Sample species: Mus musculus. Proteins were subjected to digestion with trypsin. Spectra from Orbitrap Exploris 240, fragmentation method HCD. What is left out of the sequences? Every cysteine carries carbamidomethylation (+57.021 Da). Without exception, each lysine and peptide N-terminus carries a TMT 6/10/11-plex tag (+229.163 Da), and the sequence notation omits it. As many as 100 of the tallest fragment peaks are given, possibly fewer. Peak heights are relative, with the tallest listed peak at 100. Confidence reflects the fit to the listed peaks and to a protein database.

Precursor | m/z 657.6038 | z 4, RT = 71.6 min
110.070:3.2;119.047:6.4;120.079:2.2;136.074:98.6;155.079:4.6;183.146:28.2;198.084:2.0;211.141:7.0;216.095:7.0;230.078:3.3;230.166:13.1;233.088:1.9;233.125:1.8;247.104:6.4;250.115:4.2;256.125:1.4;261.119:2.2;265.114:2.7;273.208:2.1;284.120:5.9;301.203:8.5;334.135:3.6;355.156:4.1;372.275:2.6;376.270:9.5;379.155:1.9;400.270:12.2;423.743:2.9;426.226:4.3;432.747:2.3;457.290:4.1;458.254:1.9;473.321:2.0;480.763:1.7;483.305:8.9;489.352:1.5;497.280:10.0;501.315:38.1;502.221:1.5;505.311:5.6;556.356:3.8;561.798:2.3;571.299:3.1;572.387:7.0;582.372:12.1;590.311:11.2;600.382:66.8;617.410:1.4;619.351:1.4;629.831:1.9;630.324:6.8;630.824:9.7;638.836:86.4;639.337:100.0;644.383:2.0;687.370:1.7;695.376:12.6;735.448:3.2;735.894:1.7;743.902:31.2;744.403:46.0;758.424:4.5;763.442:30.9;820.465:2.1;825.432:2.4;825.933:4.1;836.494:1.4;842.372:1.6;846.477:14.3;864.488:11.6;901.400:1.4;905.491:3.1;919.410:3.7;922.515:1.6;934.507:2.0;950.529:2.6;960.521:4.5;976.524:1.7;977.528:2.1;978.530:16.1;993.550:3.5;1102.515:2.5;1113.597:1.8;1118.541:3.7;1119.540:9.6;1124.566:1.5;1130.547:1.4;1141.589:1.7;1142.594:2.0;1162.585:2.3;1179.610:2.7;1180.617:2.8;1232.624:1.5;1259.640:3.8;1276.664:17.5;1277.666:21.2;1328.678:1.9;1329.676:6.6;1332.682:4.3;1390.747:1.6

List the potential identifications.
AVTVYTNYPLPGEAFNREK
Probability correct: 0.99

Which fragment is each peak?
120.079 [immonium F], 136.074 [immonium Y], 155.079 [PG internal], 183.146 [PL-28 internal], 198.084 [TN-18 internal], 211.141 [PL internal], 216.095 [TN internal], 230.166 [tag ion], 233.125 [YP-28 internal], 247.104 [YT-18 internal], 261.119 [YP internal], 265.114 [YT internal], 273.208 [a1], 284.120 [PGE internal], 301.203 [b1], 355.156 [PGEA internal], 372.275 [a2], 376.270 [y1], 379.155 [YTN internal], 400.270 [b2], 426.226 [y9(3+)], 473.321 [a3], 483.305 [b3-18], 497.280 [y6(2+)], 501.315 [b3], 502.221 [PGEAF internal], 505.311 [y2], 561.798 [y7(2+)], 572.387 [a4], 582.372 [b4-18], 590.311 [y8(2+)], 600.382 [b4], 629.831 [y9-18(2+)], 630.324 [y9-17(2+)], 630.824 [y9-17(2+) iso1], 638.836 [y9(2+)], 639.337 [y9(2+) iso1], 644.383 [y3-17], 695.376 [y10(2+)], 735.448 [a5], 743.902 [y11(2+)], 744.403 [y11(2+) iso1], 758.424 [y4-17], 763.442 [b5], 825.432 [y12(2+)], 825.933 [y12(2+) iso1], 836.494 [a6], 846.477 [b6-18], 864.488 [b6], 905.491 [y5-17], 922.515 [y5], 950.529 [a7], 960.521 [b7-18], 976.524 [y6-17], 977.528 [y6-17 iso1], 978.530 [b7], 993.550 [y6], 1113.597 [a8], 1124.566 [b8-17], 1141.589 [b8], 1142.594 [b8 iso1], 1162.585 [y8-17], 1179.610 [y8], 1180.617 [y8 iso1], 1259.640 [y9-17], 1276.664 [y9], 1277.666 [y9 iso1]

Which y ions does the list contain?
y1, y2, y5, y6, y7, y8, y9, y10, y11 and y12.